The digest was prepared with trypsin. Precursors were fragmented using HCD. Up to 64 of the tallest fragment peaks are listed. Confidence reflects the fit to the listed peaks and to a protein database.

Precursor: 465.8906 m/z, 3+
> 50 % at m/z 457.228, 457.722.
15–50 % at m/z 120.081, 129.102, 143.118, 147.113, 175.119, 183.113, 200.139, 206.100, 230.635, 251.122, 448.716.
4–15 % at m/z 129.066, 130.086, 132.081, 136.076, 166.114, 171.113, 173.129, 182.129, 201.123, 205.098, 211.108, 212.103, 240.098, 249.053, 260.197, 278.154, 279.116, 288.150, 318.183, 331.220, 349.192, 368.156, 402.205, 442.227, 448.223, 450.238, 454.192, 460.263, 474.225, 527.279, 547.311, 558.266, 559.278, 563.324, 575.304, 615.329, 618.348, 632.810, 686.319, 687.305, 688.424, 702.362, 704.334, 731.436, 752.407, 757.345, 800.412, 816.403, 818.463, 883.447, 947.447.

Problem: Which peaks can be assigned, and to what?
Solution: 147.113 y1+ +K, 260.197 y2+ +L, 615.329 y5+ +HAM[+15.9949], 702.362 y6+ +S, 816.403 y7+ +N, 947.447 y8+ +M, 474.225 y8++, 559.278 y10++ +GL, 632.810 y11++ +F, 279.116 b2+ +MF, 129.102 y1-H2O+, 130.086 y1-NH3+, 752.407 y7-CH4SO+, 883.447 y8-CH4SO+, 442.227 y8-CH4SO++, 527.279 y10-CH4SO++, 251.122 a2+, 318.183 internal FGL, 120.081 F immonium

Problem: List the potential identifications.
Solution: MFGLMNSHAM[+15.9949]LK
How sure: 0.99